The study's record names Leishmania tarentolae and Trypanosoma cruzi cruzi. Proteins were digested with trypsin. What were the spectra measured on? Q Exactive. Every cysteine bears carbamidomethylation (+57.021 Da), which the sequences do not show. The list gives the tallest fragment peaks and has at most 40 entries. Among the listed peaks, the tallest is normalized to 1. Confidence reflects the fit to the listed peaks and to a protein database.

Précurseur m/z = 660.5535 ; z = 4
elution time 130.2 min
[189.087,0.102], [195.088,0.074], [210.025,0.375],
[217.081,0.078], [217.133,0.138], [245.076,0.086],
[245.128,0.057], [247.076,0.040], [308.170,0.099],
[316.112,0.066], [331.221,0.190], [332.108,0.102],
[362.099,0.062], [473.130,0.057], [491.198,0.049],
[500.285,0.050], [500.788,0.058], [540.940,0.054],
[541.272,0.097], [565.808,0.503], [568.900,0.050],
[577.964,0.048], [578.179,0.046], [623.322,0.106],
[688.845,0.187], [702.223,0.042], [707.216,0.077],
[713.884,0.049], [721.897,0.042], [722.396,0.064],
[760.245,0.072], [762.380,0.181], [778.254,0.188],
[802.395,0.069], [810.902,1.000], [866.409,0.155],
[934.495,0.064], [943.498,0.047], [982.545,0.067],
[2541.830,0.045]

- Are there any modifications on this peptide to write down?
  None.

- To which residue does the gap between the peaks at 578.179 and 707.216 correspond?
  The step is 129.037; glutamate (E) has residue mass 129.043 and matches it.

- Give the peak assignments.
  331.221 y(2); 500.285 y(8)^2; 565.808 y(9)^2; 623.322 y(10)^2; 688.845 y(11)^2; 762.380 y(12)^2; 810.902 y(13)^2; 540.940 y(13)^3; 217.081 b(2); 332.108 b(3); 578.179 b(5); 707.216 b(6); 778.254 b(7); 982.545 y(8)-NH3; 802.395 y(13)-NH3^2; 866.409 y(14)-NH3^2; 760.245 b(7)-H2O; 189.087 a(2); 217.133 internal PF-CO; 245.076 internal ED; 245.128 internal PF; 247.076 internal DM; 316.112 internal DEA; 362.099 internal DMD; 491.198 internal PFMD; 500.788 y(8)^2 isotope; 541.272 y(13)^3 isotope

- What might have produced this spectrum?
  SEDMDEALQPFMDMPQSLKDRR, 99%

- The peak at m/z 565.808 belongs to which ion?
  m/z 565.808 is y(9)^2: the last 9 residues (MPQSLKDRR), charge 2+.

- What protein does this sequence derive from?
  Chromosome passenger complex (CPC) protein INCENP N terminal (ECC02_001288, A0A7J6YFJ7, Trypanosoma cruzi), residues 68 to 89.

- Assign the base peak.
  Ion y(13)^2 is the peak at m/z 810.902: the last 13 residues (PFMDMPQSLKDRR), charge 2+.